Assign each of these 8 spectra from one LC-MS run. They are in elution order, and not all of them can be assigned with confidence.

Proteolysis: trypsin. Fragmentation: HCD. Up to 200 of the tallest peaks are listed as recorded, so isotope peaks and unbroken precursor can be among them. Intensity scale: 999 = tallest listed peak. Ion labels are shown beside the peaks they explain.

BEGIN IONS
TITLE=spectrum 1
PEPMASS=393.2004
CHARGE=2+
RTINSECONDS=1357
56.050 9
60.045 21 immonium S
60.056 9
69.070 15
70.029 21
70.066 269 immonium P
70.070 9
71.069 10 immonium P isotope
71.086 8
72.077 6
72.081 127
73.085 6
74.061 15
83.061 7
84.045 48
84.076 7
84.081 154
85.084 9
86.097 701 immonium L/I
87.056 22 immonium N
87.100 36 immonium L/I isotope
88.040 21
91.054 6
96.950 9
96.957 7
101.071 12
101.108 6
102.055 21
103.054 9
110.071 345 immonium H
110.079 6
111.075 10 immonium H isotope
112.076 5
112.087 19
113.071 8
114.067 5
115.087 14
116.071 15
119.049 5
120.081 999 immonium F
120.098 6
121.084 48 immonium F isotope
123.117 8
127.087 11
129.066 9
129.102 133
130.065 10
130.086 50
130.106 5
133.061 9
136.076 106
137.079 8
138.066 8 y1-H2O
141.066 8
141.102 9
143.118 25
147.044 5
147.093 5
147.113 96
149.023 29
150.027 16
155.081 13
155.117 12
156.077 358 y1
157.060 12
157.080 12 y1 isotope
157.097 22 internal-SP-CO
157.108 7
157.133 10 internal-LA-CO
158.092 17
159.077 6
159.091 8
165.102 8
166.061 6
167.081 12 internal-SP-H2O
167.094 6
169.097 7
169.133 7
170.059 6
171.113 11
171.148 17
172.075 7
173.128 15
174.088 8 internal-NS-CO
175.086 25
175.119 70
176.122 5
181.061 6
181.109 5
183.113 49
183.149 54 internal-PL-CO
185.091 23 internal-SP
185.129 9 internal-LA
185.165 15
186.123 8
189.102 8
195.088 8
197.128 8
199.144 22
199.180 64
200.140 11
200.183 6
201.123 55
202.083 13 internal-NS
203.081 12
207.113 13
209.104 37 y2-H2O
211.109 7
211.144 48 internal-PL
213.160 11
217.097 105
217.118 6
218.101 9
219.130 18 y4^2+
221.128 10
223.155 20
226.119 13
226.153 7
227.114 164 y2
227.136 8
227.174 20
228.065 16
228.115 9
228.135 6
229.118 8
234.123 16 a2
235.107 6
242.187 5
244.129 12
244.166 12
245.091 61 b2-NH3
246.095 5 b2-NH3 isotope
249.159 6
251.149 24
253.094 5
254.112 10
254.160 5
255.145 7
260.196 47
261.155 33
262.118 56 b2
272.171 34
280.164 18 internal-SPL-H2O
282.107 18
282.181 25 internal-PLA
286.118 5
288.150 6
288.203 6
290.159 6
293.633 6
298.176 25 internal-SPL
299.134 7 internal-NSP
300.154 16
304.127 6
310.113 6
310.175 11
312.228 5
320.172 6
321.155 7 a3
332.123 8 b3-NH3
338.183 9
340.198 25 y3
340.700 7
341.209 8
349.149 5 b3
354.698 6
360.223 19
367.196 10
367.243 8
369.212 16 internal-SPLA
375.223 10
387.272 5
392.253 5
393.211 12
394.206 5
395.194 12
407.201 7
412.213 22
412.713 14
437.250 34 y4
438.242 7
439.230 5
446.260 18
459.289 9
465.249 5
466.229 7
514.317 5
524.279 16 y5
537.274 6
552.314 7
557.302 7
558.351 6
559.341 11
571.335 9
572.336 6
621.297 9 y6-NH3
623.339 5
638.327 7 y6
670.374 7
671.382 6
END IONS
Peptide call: FNSPLAH (95%)
Cleavages seen: 6 of 6

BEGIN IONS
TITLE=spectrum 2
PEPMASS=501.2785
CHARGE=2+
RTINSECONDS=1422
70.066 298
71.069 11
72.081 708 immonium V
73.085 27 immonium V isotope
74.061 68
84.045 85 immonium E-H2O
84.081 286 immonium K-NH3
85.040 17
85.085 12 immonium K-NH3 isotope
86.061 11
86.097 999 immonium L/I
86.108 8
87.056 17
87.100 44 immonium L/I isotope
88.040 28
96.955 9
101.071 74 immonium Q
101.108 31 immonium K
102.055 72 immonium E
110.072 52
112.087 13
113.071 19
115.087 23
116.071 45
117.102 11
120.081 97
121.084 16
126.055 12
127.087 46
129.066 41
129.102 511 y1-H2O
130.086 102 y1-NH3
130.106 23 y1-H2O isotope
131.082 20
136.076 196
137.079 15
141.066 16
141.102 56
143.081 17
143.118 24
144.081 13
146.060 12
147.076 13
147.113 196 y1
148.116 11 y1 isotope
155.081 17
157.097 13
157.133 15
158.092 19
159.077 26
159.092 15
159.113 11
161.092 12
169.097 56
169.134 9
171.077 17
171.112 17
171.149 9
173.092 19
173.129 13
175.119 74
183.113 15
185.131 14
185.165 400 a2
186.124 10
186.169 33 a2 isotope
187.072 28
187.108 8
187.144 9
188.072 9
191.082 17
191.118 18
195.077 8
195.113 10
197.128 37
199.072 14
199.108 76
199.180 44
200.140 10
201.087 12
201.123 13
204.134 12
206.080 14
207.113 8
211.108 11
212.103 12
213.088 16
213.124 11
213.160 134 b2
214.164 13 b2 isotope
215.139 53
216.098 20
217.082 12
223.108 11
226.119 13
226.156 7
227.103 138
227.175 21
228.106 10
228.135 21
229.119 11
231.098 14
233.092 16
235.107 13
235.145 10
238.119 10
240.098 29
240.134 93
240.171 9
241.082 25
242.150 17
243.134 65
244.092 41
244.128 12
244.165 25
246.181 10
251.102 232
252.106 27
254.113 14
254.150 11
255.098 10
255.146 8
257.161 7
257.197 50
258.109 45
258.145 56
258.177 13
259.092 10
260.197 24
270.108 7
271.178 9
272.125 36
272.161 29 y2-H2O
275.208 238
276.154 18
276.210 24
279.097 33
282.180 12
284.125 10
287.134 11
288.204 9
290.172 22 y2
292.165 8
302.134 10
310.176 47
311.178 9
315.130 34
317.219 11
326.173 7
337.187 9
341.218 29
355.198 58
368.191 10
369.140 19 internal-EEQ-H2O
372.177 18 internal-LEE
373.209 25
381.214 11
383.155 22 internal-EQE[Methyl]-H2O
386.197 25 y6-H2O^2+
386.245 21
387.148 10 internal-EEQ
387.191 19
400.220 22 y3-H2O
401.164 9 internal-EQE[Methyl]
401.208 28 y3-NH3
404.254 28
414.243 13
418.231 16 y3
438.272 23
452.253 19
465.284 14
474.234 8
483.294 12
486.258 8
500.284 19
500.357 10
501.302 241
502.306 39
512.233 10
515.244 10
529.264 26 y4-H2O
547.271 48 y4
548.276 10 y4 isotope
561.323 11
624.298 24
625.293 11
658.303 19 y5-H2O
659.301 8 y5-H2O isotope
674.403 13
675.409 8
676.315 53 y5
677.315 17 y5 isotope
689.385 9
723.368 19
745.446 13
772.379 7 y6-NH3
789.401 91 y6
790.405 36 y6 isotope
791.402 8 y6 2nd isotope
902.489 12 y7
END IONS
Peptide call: VLLEEQE[Methyl]K (70%)

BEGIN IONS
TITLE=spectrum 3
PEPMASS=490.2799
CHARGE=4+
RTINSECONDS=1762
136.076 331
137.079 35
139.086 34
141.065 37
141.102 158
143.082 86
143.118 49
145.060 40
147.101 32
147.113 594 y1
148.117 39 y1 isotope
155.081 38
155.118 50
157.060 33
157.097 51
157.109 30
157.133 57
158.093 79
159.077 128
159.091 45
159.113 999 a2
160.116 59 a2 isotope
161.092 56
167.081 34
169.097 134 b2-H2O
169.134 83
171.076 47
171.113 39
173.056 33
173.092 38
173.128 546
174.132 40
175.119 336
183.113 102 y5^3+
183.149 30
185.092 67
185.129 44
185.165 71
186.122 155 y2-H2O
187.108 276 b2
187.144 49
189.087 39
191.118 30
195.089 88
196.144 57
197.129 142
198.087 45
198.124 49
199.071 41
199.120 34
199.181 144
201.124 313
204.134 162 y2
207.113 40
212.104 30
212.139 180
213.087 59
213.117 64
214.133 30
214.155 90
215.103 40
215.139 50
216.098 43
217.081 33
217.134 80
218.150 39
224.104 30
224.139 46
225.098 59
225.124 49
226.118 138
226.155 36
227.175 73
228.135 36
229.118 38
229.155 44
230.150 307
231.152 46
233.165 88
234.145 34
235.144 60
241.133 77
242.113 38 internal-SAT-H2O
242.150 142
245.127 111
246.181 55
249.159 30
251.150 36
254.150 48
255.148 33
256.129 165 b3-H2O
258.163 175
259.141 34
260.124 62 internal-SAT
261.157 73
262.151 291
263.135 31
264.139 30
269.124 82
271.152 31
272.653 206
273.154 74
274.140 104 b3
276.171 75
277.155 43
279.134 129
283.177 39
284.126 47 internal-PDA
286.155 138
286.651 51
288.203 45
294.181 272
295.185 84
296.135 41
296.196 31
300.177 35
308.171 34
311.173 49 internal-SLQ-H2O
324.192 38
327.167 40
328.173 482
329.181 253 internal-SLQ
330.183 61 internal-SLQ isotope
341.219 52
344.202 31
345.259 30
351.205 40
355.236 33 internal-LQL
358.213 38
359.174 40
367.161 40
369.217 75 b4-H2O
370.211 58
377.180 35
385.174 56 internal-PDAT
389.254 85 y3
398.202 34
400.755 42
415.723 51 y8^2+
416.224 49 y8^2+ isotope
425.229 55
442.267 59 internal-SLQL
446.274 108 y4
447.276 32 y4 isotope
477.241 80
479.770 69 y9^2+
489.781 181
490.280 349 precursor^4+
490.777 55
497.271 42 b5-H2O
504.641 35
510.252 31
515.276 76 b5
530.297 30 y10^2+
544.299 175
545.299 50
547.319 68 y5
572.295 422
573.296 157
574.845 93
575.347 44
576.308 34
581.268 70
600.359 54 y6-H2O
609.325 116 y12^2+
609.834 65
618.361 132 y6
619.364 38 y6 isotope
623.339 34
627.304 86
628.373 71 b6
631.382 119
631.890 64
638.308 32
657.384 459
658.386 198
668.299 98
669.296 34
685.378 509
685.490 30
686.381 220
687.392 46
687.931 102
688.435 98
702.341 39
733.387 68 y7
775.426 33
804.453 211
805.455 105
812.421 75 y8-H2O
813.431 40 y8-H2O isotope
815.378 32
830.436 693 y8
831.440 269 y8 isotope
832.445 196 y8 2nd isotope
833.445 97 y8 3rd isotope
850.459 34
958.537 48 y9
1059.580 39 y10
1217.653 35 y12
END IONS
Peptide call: SVSLQLISATKPDATGK[Carbamidomethyl]GK (70%)

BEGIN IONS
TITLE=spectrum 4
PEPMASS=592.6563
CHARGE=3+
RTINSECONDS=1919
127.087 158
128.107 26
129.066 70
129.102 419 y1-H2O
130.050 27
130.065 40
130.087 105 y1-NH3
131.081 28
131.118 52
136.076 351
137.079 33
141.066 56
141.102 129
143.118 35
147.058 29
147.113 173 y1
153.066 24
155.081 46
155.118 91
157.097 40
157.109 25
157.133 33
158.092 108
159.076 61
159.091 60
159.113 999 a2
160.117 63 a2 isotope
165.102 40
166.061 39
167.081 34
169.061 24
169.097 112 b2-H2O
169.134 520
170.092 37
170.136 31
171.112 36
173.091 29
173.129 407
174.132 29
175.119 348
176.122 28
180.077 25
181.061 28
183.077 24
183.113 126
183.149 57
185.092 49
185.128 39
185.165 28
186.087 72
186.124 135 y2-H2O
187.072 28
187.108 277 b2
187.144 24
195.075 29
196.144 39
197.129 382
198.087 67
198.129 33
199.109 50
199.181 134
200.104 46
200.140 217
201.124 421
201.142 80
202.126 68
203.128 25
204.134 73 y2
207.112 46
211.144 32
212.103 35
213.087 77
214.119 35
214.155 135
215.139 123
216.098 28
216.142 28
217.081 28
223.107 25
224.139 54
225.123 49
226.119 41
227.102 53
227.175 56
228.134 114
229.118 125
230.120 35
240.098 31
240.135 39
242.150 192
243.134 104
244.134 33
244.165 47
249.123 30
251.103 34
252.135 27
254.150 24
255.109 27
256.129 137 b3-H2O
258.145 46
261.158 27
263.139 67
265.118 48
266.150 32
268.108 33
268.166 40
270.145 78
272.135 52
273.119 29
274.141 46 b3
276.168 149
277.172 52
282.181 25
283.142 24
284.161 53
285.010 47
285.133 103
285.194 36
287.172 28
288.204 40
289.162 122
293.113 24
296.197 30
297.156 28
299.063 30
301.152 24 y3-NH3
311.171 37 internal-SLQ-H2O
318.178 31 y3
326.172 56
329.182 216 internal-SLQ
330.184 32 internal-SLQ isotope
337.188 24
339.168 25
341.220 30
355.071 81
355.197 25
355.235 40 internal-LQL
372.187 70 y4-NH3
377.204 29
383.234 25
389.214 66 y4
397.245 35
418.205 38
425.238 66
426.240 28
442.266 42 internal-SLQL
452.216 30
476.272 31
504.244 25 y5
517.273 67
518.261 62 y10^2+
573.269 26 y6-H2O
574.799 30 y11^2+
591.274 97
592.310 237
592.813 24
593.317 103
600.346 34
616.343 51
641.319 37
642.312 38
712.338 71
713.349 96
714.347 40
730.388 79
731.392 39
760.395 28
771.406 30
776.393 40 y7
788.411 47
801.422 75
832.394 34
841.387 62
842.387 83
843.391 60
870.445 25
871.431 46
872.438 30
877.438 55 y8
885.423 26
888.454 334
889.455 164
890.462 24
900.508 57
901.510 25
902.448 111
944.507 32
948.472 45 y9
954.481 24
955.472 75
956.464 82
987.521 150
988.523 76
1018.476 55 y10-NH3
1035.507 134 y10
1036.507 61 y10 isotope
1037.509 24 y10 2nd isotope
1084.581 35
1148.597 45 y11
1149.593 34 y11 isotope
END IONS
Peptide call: SVSLQLISATK[Carbamidomethyl]SDANGK (60%); alternatively SVSLQLISATKSD[Carbamidomethyl]ANGK (10%)

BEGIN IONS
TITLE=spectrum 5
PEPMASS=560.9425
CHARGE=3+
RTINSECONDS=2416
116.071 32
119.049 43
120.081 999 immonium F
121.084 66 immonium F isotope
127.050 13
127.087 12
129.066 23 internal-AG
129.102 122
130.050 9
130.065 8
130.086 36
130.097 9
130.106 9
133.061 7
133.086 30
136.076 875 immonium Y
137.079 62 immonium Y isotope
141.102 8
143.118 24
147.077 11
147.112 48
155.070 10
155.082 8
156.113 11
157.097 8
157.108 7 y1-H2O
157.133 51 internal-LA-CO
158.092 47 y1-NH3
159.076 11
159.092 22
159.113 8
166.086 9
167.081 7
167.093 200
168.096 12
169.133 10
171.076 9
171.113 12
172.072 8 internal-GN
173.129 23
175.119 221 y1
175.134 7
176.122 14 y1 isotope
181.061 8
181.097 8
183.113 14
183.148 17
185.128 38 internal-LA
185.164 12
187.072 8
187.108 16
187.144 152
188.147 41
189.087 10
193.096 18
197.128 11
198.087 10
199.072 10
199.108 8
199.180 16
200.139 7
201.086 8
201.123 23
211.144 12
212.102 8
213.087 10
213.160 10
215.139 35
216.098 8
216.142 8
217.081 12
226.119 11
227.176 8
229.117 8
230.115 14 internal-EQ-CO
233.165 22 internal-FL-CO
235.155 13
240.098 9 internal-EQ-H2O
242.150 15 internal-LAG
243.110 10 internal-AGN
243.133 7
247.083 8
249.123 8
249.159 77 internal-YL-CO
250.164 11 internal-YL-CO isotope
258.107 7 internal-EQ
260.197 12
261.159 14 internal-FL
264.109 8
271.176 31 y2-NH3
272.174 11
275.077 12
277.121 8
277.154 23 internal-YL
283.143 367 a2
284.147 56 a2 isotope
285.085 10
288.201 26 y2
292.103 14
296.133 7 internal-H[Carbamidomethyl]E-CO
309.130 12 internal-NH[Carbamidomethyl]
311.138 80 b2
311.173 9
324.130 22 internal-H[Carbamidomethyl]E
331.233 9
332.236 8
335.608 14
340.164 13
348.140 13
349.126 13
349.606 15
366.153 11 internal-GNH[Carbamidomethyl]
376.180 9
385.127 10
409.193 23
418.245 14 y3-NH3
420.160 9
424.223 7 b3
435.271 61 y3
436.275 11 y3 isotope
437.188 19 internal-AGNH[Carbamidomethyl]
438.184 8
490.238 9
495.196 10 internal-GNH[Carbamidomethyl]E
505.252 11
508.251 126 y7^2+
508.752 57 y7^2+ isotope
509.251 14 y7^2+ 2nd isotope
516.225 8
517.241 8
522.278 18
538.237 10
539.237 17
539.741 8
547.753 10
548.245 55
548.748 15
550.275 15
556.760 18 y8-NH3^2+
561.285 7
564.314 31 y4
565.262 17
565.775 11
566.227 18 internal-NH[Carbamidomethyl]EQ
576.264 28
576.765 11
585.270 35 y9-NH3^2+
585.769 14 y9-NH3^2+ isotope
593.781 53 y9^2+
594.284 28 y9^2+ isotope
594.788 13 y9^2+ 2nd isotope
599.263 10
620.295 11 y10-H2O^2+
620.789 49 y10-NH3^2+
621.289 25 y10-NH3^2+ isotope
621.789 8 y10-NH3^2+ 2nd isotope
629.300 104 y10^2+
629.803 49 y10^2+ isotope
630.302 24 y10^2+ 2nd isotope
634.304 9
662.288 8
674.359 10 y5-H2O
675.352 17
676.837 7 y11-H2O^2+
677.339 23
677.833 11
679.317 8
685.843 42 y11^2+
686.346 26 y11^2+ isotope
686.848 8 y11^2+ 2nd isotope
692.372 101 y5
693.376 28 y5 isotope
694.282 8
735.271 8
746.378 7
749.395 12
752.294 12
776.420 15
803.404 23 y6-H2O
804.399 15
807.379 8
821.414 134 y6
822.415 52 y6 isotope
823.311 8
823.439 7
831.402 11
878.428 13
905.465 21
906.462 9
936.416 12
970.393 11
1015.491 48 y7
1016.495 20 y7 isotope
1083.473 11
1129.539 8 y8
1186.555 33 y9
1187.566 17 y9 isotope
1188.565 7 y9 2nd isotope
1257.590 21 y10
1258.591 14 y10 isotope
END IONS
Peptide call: FYLAGNH[Carbamidomethyl]EQEFLR (75%)

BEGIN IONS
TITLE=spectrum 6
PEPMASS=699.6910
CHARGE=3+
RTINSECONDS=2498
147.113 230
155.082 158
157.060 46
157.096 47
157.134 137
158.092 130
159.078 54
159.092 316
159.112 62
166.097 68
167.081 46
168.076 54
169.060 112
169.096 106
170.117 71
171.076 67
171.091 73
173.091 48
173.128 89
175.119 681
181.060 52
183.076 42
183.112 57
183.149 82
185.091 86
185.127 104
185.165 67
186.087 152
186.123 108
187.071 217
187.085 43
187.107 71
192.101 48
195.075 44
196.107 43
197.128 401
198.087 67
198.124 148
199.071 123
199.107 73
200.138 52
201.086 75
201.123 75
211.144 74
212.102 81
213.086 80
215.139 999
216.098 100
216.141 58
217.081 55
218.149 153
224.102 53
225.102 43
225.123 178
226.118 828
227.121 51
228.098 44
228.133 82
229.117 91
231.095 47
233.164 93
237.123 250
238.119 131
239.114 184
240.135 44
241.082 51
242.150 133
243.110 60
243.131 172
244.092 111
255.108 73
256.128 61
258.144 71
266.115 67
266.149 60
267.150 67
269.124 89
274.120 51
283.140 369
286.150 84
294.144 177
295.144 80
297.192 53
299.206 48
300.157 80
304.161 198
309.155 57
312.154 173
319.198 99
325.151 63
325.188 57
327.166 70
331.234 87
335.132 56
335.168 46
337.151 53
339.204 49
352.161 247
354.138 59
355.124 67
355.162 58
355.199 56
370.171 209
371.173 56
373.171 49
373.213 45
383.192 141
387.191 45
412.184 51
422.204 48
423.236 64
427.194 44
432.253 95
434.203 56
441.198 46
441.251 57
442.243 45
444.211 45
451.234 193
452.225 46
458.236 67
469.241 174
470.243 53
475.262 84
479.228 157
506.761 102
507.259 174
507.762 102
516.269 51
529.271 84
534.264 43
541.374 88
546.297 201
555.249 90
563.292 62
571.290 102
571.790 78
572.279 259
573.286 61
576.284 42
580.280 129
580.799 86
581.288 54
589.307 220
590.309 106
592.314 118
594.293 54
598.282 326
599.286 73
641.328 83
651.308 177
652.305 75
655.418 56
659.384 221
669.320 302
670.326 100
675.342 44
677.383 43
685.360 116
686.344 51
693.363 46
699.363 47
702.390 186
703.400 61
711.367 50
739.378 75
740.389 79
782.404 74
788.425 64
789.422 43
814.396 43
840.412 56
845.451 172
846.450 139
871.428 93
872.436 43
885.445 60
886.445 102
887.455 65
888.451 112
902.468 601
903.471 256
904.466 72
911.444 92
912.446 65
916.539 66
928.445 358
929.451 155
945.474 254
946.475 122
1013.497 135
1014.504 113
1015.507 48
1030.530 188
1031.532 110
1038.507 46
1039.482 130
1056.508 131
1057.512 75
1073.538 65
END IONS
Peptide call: none found

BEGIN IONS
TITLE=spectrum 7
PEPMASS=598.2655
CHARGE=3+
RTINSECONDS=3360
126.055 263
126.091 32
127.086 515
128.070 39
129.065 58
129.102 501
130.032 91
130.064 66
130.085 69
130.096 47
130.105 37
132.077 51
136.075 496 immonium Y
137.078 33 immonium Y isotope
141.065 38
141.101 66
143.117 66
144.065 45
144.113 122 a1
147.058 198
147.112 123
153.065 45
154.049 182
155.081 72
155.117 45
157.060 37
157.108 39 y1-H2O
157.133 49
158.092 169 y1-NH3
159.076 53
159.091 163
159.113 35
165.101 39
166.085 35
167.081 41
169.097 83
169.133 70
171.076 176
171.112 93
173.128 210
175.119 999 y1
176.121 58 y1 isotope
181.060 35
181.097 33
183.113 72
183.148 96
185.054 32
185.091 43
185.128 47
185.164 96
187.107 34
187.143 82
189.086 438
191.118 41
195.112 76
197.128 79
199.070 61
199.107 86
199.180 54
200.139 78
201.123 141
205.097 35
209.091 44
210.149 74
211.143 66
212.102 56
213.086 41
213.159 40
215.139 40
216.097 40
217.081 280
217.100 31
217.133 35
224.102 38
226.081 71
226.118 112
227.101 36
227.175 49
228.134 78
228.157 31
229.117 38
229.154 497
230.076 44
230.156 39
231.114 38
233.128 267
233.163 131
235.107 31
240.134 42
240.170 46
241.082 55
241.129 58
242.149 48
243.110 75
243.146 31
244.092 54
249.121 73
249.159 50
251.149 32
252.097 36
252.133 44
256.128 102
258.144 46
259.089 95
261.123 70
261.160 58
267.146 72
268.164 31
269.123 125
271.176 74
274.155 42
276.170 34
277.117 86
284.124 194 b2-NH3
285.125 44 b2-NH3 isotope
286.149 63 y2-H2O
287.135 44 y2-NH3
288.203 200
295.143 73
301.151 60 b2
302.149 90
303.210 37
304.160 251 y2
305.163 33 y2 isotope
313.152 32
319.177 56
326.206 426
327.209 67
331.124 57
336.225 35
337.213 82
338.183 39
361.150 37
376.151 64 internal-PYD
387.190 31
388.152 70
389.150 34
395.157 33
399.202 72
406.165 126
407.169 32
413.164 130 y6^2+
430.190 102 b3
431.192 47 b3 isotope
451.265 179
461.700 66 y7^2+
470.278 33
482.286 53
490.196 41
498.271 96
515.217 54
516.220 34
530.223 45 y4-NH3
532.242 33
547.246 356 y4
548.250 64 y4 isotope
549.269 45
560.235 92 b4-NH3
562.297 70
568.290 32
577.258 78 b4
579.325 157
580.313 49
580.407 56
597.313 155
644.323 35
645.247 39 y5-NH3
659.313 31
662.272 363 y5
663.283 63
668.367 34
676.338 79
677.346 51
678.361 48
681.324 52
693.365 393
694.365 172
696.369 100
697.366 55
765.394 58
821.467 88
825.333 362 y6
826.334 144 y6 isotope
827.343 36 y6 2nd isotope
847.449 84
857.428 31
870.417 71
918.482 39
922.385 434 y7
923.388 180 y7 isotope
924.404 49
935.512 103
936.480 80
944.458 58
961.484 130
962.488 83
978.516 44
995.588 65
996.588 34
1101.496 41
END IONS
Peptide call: K[Carbamyl]EEFFFPYDNEER (60%); alternatively [Carbamyl]-KEEFFFPYDNEER (25%)

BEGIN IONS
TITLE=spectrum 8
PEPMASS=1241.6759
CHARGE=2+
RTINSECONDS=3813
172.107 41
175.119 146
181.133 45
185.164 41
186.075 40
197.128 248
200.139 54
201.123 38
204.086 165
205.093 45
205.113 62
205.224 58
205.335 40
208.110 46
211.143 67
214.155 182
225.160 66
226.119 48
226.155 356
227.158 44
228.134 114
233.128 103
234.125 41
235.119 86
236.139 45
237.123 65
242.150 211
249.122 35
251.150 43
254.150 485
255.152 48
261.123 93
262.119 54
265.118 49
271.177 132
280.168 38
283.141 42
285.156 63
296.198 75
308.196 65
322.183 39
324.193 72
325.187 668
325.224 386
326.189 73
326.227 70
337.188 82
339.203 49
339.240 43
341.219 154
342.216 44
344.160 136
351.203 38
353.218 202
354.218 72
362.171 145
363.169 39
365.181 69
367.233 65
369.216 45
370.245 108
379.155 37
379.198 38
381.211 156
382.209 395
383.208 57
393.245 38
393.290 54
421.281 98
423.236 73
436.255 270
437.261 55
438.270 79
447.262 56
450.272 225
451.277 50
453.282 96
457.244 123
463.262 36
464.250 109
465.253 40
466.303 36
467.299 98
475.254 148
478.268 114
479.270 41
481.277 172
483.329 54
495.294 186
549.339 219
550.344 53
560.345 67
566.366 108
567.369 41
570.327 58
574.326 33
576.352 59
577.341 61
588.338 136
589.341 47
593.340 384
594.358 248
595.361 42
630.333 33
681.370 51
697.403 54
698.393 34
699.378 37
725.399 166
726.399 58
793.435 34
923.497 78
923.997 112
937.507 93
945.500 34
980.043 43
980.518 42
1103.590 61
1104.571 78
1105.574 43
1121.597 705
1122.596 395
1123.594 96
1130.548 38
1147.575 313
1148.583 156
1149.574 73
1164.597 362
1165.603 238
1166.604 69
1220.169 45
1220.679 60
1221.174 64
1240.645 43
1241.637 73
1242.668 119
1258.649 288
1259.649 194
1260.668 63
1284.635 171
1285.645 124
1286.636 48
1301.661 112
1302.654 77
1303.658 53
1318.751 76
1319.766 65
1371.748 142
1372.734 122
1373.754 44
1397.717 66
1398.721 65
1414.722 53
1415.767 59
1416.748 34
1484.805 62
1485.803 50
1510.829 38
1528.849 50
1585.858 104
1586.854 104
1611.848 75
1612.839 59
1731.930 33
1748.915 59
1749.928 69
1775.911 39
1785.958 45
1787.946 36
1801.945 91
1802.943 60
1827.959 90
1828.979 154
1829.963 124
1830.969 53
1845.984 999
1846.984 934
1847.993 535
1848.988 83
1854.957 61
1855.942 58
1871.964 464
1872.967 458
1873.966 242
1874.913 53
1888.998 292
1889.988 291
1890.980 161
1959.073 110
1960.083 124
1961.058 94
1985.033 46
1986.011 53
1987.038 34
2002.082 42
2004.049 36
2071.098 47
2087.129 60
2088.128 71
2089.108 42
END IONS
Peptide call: unidentified